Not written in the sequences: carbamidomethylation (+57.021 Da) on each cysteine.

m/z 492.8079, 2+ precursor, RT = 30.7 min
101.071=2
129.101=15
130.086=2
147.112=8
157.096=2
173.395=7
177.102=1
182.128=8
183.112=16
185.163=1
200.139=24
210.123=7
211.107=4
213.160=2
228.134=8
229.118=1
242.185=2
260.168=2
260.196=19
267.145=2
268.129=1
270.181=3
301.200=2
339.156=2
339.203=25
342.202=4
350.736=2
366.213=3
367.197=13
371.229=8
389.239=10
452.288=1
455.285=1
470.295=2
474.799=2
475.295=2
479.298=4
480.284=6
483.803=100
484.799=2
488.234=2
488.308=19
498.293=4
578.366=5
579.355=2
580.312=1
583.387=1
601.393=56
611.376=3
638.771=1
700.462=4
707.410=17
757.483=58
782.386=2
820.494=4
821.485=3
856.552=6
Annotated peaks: 147.112 is y1 +K; 260.196 is y2 +L; 389.239 is y3 +E; 488.308 is y4 +V; 601.393 is y5 +L; 301.200 is y5 2+; 700.462 is y6 +V; 350.736 is y6 2+; 757.483 is y7 +G; 856.552 is y8 +V; 228.134 is b2 +QV; 129.101 is y1-H2O; 130.086 is y1-NH3; 242.185 is y2-H2O; 371.229 is y3-H2O; 470.295 is y4-H2O; 583.387 is y5-H2O; 210.123 is b2-H2O; 211.107 is b2-NH3; 267.145 is b3-H2O; 268.129 is b3-NH3; 366.213 is b4-H2O; 367.197 is b4-NH3; 479.298 is b5-H2O; 480.284 is b5-NH3; 578.366 is b6-H2O; 579.355 is b6-NH3; 707.410 is b7-H2O; 820.494 is b8-H2O; 821.485 is b8-NH3; 101.071 is a1; 200.139 is a2; 483.803 is prec-H2O 2+; 157.096 is internal-VG; 185.163 is internal-VL-CO; 213.160 is internal-VL; 229.118 is internal-VE; 270.181 is internal-GVL; 342.202 is internal-LVE; 455.285 is internal-LVEL
First choice: QVGVLVELK [near certain, 99%]
Chemical formula: C45H81N11O13
Theoretical neutral mass: 983.6015 Da
Precursor error: -0.3 ppm
Explained intensity: 85%
Bonds covered: 8 of 8
Species: Ferrimicrobium acidiphilum
Order not fixed by the main ion series: none

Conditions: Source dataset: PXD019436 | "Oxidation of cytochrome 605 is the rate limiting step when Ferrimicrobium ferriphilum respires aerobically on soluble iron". Sample source (organism): Ferrimicrobium acidiphilum DSM 19497. The proteins underwent trypsin digestion. Instrument: Orbitrap Fusion; fragmentation: HCD.